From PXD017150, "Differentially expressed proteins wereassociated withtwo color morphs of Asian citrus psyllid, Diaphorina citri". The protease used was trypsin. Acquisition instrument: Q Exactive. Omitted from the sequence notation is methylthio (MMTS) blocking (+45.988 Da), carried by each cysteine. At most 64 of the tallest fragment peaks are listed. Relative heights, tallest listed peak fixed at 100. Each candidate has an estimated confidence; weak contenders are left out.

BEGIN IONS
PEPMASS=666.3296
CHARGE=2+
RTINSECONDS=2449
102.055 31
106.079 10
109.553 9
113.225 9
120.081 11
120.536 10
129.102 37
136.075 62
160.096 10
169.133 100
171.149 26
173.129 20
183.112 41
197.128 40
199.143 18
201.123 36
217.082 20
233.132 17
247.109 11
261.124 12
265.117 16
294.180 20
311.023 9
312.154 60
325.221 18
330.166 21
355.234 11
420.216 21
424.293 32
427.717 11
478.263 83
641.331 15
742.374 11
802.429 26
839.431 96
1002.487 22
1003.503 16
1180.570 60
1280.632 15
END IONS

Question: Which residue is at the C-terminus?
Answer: K, lysine.

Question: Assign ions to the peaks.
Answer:
ion	m/z
y2	294.180
y4	478.263
y5	641.331
y6	742.374
y7	839.431
y7++	420.216
y8	1002.487
b2	201.123
b3	330.166
y1-H2O	129.102
b2-H2O	183.112
b3-H2O	312.154
a2	173.129
SE internal	217.082
YP internal	261.124
TY internal	265.117
imm(E)	102.055
imm(F)	120.081
imm(Y)	136.075

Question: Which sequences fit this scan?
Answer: ISEYPTYPSFK (prob. 99%)

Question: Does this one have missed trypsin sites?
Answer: No.

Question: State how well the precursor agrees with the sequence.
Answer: That is an error of +0.1 ppm, since the calculated m/z is 666.3295.

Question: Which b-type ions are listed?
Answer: b2 and b3.